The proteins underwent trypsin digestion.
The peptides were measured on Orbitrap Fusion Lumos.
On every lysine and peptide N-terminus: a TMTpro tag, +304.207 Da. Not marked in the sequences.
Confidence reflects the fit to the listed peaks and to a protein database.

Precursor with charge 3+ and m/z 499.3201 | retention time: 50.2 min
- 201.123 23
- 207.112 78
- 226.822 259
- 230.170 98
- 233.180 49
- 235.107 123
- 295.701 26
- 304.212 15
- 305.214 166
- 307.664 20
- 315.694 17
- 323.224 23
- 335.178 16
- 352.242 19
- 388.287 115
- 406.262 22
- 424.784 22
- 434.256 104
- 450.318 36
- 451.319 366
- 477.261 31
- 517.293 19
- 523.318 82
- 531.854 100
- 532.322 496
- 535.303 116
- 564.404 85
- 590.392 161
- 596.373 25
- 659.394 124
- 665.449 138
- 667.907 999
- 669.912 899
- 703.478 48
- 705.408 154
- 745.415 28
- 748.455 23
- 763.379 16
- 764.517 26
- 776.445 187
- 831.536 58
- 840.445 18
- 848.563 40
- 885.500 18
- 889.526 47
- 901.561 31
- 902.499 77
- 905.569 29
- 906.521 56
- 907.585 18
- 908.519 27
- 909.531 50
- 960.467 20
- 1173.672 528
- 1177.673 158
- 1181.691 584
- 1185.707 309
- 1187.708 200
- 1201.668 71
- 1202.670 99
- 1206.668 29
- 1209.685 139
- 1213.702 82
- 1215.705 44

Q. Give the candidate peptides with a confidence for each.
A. {"ETLGAIRK": "99%"}

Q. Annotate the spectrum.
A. 451.319 -> y1 +K, 304.212 -> y2++ +R, 848.563 -> y5 +GAI, 424.784 -> y5++, 531.854 -> y7++ +TL, 434.256 -> b1 +E, 535.303 -> b2 +T, 705.408 -> b4 +LG, 776.445 -> b5 +A, 889.526 -> b6 +I, 523.318 -> b7++ +R, 590.392 -> y2-NH3, 295.701 -> y2-NH3++, 703.478 -> y3-NH3, 352.242 -> y3-NH3++, 831.536 -> y5-NH3, 517.293 -> b2-H2O, 406.262 -> a1, 748.455 -> a5, 305.214 -> whole tag

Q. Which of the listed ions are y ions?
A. y1, y2, y5 and y7.